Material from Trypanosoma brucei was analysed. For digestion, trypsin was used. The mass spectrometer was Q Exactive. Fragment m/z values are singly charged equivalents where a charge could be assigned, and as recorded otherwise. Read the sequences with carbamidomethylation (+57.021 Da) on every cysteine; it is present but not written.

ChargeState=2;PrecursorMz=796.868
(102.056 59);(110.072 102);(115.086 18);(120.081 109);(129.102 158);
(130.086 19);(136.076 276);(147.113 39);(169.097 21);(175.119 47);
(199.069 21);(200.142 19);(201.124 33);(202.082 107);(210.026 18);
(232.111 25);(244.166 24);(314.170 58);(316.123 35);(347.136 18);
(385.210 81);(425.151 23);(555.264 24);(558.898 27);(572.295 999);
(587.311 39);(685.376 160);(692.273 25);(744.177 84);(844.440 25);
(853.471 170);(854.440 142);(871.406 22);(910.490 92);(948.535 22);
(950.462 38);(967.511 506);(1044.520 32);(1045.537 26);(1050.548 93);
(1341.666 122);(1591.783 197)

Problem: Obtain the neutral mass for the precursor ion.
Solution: Multiplying (m/z − 1.00728) by 2 gives a neutral mass of 1591.721 Da.

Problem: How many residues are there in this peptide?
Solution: A total of 15 residues.

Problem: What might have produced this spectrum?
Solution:
#1 NSGGYM(+15.99)GGPALPNRW, probability 0.99

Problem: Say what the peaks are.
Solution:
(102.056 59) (unknown);(110.072 102) (unknown);(115.086 18) (unknown);(120.081 109) (unknown);(129.102 158) (unknown);
(130.086 19) (unknown);(136.076 276) (imm. Y);(147.113 39) (unknown);(169.097 21) (internal-PA);(175.119 47) (unknown);
(199.069 21) (unknown);(200.142 19) (unknown);(201.124 33) (unknown);(202.082 107) (b2);(210.026 18) (unknown);
(232.111 25) (unknown);(244.166 24) (unknown);(314.170 58) (unknown);(316.123 35) (b4);(347.136 18) (unknown);
(385.210 81) (unknown);(425.151 23) (internal-GGYM(+15.99));(555.264 24) (y4-NH3);(558.898 27) (unknown);(572.295 999) (y4);
(587.311 39) (unknown);(685.376 160) (y5);(692.273 25) (unknown);(744.177 84) (unknown);(844.440 25) (unknown);
(853.471 170) (y7);(854.440 142) (unknown);(871.406 22) (unknown);(910.490 92) (y8);(948.535 22) (unknown);
(950.462 38) (unknown);(967.511 506) (y9);(1044.520 32) (unknown);(1045.537 26) (unknown);(1050.548 93) (y10-CH4SO);
(1341.666 122) (unknown);(1591.783 197) (unknown)

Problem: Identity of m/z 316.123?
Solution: The peak at m/z 316.123 is the ion b4, which here means the first 4 residues (NSGG), charge 1+.